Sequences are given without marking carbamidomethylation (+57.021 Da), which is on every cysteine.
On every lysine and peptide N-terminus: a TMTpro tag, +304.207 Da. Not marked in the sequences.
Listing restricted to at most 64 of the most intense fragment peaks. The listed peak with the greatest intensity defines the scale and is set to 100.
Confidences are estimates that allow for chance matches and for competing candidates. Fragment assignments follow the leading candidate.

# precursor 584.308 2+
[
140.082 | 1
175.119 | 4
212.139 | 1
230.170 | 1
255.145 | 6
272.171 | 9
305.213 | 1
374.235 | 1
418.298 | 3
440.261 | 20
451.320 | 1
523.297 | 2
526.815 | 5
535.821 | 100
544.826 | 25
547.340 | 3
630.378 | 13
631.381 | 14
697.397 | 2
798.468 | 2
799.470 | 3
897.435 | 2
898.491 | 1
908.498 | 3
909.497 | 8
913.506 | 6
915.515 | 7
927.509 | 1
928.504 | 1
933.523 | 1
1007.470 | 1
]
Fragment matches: 175.119 -> y(1) +R, 272.171 -> y(2) +P, 440.261 -> y(4) +PA, 418.298 -> b(1) +I, 547.340 -> b(2) +E, 255.145 -> y(2)-NH3, 523.297 -> y(5)-H3PO4, 630.378 -> b(3)-H3PO4, 798.468 -> b(5)-H3PO4, 305.213 -> intact tag
Top candidate: IET(+79.97)PAPR
Estimated confidence: favoured, 80%
Also possible: LET(+79.97)PAPR (outside chance, 20%)
Mass alone cannot separate the I and L versions.

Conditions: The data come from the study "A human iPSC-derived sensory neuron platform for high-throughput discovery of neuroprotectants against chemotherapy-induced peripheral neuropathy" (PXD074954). Taxonomy: Homo sapiens. Sample details: run type: fraction series; extract: Fe-NTA phosphopeptide enrichment; fraction: 9. Enzymatic digestion was performed using trypsin. Mass spectrometer Orbitrap Ascend, fragmentation HCD.